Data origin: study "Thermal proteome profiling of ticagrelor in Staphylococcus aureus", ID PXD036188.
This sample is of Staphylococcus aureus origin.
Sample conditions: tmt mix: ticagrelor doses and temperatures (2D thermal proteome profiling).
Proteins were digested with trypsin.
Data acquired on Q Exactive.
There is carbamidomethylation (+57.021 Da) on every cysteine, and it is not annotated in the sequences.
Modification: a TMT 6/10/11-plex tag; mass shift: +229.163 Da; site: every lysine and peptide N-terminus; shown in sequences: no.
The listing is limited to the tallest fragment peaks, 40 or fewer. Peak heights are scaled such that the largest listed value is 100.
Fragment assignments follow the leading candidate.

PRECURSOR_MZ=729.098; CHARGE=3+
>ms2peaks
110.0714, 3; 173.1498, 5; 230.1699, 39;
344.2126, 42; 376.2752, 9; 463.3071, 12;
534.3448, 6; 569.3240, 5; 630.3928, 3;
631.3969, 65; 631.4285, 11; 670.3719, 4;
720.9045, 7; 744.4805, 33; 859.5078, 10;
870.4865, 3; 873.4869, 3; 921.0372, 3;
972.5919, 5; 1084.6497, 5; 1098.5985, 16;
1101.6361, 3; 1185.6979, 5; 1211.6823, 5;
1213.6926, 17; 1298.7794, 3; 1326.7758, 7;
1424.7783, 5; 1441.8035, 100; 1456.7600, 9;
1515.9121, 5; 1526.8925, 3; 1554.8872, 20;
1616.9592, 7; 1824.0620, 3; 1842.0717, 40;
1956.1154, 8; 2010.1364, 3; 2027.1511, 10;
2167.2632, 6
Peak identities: y1 (376.2752); y2 (463.3071); y3 (534.3448); y4 (631.3969); y5 (744.4805); y6 (859.5078); y7 (972.5919); y8 (1101.6361); y10 (1515.9121); y11 (1616.9592); y13 (1842.0717); b1 (344.2126); b3 (569.3240); b4 (670.3719); b6 (1084.6497); b7 (1213.6926); b8 (1326.7758); b9 (1441.8035); b10 (1554.8872); y13-H2O (1824.0620); b9-NH3 (1424.7783); a7 (1185.6979); a8 (1298.7794); a10 (1526.8925); int. PQTGKE (870.4865); whole tag (230.1699)
Best hit: NPQTGKEIDIPASK
Reliability: 0.99
Protein: DNA-binding protein HU (hup, Q99U17); Protein positions: 62-75; Protein's organism: Staphylococcus aureus; Observed mass: 2184.272 Da